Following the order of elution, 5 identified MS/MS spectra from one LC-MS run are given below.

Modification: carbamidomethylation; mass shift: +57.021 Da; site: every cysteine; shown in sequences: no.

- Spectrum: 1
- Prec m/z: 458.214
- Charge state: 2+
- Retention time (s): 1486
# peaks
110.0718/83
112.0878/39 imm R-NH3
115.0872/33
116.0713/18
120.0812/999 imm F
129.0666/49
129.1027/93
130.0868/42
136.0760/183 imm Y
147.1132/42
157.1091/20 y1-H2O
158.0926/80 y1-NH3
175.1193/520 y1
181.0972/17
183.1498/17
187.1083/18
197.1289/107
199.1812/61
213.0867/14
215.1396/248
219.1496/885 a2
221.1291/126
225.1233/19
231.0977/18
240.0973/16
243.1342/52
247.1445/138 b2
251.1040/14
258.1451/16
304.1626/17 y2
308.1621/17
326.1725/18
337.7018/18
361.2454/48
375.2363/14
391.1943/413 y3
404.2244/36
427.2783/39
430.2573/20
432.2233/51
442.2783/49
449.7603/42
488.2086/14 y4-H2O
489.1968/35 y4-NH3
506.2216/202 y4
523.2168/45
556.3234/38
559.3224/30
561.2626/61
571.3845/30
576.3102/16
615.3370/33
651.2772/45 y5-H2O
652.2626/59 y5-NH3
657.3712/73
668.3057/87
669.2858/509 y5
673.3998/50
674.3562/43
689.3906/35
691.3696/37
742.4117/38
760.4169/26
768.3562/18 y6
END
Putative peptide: FVYN[+0.9840]SER, probability 99%
Chemical formula: C41H58N10O14
Calculated monoisotopic mass: 914.4134 Da
Matched intensity: 67%

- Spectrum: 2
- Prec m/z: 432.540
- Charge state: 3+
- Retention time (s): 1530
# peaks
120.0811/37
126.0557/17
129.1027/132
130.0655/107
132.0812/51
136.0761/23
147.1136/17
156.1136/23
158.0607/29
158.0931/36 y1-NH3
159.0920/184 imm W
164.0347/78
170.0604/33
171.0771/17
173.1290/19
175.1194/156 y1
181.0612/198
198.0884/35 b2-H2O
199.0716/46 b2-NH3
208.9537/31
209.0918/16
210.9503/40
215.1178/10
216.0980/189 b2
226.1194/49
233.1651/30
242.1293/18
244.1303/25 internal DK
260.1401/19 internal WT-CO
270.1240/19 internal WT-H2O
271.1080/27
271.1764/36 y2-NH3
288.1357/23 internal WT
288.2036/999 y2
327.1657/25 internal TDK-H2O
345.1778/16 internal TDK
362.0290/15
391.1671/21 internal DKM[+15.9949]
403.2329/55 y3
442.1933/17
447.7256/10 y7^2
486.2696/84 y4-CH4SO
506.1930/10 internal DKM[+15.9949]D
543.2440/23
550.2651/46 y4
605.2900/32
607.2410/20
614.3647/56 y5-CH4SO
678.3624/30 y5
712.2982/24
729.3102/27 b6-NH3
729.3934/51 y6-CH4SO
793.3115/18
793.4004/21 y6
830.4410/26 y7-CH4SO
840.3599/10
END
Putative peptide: SQWTDKM[+15.9949]DLR, probability 99%
Chemical formula: C54H86N16O19S
Calculated monoisotopic mass: 1294.5976 Da
Matched intensity: 66%

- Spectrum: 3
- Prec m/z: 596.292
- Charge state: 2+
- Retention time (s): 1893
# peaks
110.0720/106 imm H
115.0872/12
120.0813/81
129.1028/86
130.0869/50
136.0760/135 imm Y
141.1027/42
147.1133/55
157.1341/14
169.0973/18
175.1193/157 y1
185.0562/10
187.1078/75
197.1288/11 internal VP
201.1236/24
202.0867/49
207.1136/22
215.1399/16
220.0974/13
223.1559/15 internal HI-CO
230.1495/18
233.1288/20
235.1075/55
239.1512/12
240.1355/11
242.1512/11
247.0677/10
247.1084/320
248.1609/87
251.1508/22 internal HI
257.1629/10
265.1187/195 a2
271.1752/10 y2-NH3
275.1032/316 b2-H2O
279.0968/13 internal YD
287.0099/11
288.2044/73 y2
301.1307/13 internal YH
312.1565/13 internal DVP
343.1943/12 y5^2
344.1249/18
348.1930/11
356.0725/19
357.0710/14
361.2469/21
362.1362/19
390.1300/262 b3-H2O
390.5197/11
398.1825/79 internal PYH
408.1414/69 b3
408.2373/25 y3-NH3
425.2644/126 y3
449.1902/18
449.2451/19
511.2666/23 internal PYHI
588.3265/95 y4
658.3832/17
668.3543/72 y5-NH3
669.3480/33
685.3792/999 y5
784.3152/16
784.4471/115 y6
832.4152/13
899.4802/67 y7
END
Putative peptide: EYDVPYHIR, probability 99%
Chemical formula: C55H78N14O16
Calculated monoisotopic mass: 1190.5720 Da
Matched intensity: 69%

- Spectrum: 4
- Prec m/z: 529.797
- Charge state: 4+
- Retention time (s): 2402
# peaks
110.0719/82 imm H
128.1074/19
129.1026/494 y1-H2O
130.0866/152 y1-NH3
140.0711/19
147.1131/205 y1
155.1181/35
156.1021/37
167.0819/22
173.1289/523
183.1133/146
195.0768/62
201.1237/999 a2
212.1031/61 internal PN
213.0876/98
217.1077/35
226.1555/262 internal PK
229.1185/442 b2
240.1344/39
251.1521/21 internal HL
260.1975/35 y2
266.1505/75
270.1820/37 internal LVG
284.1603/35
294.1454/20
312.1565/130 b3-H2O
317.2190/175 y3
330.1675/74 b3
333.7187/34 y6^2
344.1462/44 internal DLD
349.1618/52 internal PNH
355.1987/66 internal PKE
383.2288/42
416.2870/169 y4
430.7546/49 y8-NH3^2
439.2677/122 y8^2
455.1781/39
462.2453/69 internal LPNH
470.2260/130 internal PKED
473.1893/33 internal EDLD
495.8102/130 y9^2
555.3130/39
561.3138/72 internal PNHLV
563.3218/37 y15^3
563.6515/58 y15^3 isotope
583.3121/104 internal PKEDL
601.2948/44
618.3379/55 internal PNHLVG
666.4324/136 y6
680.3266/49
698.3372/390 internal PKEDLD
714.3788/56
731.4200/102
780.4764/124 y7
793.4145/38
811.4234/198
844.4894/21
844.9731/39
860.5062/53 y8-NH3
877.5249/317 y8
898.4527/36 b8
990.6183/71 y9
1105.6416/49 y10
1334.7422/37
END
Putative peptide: VETVPKEDLDLPNHLVGLK, probability 99%
Chemical formula: C95H158N24O30
Calculated monoisotopic mass: 2115.1576 Da
Matched intensity: 75%

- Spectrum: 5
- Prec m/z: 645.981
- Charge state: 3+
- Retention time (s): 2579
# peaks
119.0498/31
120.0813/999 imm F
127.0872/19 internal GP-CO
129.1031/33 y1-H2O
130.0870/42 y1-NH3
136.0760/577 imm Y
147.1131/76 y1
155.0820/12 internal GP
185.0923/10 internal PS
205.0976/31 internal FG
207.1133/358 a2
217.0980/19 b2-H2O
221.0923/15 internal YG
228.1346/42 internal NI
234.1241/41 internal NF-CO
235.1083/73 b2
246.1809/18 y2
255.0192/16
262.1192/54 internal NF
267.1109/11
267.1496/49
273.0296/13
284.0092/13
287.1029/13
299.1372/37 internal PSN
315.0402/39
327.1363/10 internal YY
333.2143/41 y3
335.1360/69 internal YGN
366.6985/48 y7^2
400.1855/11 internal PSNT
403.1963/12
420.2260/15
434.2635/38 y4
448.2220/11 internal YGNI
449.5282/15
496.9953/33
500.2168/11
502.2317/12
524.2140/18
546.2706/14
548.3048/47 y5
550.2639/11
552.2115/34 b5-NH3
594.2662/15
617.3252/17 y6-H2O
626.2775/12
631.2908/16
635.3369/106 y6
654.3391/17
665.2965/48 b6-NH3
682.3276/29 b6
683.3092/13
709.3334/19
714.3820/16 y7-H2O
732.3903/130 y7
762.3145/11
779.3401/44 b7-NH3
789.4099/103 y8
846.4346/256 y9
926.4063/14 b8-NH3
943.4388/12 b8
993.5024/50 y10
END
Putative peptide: AYYGNINFFGGPSNTSVK, probability 99%
Chemical formula: C89H126N22O27
Calculated monoisotopic mass: 1934.9163 Da
Matched intensity: 89%

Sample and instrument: organism=Homo sapiens. The peptides result from digestion with trypsin. Spectra were acquired by HCD fragmentation.